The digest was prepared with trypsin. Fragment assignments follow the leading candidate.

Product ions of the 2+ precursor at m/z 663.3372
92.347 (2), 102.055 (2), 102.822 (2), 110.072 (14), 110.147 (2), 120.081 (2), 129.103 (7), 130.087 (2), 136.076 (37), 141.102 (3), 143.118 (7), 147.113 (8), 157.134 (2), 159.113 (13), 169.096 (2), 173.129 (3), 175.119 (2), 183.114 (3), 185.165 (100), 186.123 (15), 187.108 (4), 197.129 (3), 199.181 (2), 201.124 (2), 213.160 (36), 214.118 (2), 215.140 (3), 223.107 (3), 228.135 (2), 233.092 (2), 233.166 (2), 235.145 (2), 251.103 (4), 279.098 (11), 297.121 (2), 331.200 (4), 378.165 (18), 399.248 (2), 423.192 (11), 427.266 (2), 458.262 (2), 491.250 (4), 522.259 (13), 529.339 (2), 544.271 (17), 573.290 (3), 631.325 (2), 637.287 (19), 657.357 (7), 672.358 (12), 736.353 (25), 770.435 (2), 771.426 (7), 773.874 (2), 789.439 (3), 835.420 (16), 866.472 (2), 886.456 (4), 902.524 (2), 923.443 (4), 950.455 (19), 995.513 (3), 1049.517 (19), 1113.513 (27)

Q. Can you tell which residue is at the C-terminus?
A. K (lysine).

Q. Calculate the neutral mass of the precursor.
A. In daltons, 1324.660, from (m/z − 1.00728) × 2.

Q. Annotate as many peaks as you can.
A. 147.11 y1 +K | 423.19 y3 +M(+15.99)E | 522.26 y4 +V | 637.29 y5 +D | 736.35 y6 +V | 835.42 y7 +V | 950.46 y8 +D | 1113.51 y9 +Y | 213.16 b2 +IV | 491.25 b4 +YD | 129.10 y1-H2O | 130.09 y1-NH3 | 458.26 y4-CH4SO | 573.29 y5-CH4SO | 672.36 y6-CH4SO | 771.43 y7-CH4SO | 886.46 y8-CH4SO | 1049.52 y9-CH4SO | 185.17 a2 | 251.10 int. YD-CO | 279.10 int. YD | 378.17 int. VYD | 102.06 immonium E | 136.08 immonium Y

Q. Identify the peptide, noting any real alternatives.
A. IVYDVVDVM(+15.99)EK
Match confidence: near certain